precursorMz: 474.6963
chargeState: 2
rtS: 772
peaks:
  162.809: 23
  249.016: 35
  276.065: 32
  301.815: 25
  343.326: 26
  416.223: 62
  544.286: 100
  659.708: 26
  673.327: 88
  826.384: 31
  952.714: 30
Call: DC[+57.0215]EGAPGSR
ID confidence: probable
Mods: carbamidomethylation on C2
Formula: C35H57N13O16S
Mass error: +1.4 ppm
Share of listed intensity explained: 59%
Source protein: Sulfide-quinone reductase (sqr, O67931)
Residues: 421-429
Protein's organism: Aquifex aeolicus
Neutral mass: 947.378 Da
Residues the ladder does not order: D1-C2, G4-A5, P6-R9
Fragment ions: 544.286 -> y(6), 673.327 -> y(7), 416.223 -> y(4), 276.065 -> b(2)

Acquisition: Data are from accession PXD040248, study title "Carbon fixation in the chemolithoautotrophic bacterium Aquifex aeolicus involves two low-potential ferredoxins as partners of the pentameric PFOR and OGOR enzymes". The sample was obtained from Aquifex aeolicus. Sample details: strain: VF5; material: cells; medium: SME mineral medium with thiosulfate under H2/CO2; time: late exponential phase; extract: total protein extract (5% SDS), S-Trap digestion. Protease: trypsin. Spectra were acquired by HCD fragmentation; the instrument was Q Exactive.